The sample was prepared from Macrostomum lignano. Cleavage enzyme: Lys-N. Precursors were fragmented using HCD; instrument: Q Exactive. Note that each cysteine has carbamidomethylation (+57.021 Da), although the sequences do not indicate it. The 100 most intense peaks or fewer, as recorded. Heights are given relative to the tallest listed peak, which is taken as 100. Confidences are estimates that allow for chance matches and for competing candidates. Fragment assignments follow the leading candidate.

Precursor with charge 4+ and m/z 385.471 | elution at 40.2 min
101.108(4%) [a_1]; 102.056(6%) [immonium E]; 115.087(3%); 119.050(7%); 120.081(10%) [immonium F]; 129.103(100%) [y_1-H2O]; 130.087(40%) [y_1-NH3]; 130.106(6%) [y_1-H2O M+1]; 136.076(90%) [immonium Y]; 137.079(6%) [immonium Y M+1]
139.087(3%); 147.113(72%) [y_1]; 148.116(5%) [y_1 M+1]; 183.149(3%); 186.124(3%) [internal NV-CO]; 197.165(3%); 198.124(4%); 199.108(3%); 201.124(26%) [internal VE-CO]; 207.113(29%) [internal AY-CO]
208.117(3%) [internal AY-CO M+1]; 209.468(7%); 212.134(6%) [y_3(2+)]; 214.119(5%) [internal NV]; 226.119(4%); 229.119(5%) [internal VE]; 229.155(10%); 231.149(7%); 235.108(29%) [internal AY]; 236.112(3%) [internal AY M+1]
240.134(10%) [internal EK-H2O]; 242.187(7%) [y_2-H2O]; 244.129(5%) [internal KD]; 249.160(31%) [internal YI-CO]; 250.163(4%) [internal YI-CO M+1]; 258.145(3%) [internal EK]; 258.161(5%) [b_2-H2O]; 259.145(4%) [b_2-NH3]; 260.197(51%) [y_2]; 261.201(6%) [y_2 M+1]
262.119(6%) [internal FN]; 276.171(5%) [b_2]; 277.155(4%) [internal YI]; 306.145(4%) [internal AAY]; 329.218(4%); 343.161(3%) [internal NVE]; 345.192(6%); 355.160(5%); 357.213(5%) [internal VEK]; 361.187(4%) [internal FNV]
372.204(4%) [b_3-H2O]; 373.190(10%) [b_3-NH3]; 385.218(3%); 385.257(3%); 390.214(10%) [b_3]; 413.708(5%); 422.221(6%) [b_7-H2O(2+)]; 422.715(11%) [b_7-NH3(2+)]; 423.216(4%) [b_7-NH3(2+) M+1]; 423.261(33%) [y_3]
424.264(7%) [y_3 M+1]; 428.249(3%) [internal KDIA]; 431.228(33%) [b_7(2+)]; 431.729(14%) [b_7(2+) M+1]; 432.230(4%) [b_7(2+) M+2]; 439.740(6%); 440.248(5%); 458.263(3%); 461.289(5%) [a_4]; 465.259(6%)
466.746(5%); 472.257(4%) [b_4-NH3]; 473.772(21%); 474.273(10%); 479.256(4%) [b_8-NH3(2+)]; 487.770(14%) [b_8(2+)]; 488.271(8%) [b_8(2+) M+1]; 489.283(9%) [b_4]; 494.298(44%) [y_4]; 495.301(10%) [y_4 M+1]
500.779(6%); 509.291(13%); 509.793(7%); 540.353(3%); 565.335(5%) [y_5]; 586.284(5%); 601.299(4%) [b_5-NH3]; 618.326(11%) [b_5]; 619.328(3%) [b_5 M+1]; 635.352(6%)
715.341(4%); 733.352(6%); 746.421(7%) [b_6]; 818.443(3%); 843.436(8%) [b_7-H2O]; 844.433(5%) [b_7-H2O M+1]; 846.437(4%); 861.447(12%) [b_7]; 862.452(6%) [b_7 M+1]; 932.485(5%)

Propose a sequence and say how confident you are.
KFNVEKDIAAYIK - very high

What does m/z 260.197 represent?
m/z 260.197 is labelled y_2, which refers to the last 2 residues (IK), charge 1+.